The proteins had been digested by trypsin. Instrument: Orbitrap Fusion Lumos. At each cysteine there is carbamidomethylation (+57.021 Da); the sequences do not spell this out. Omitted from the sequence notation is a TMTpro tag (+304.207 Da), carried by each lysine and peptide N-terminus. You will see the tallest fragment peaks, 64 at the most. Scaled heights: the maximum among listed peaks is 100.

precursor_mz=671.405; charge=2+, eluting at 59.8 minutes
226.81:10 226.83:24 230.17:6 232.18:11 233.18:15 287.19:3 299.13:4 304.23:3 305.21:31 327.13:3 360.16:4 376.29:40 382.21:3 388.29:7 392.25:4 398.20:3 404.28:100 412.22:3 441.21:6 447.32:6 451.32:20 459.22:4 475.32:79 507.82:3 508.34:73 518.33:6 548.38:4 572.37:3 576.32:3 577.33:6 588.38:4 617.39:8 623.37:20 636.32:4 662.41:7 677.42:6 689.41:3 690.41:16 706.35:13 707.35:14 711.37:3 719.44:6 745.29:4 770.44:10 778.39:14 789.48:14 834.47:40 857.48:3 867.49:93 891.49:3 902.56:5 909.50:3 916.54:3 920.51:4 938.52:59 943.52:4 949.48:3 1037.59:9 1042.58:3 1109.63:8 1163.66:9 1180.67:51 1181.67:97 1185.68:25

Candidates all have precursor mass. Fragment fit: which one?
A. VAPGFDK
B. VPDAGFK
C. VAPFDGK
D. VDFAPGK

VAPFDGK, choice C.

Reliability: very strong
Interpreted peaks:
451.32: y1
508.34: y2
623.37: y3
770.44: y4
867.49: y5
938.52: y6
404.28: b1
475.32: b2
572.37: b3
719.44: b4
834.47: b5
891.49: b6
920.51: y6-H2O
376.29: a1
447.32: a2
360.16: int(PFD)
305.21: cleaved tag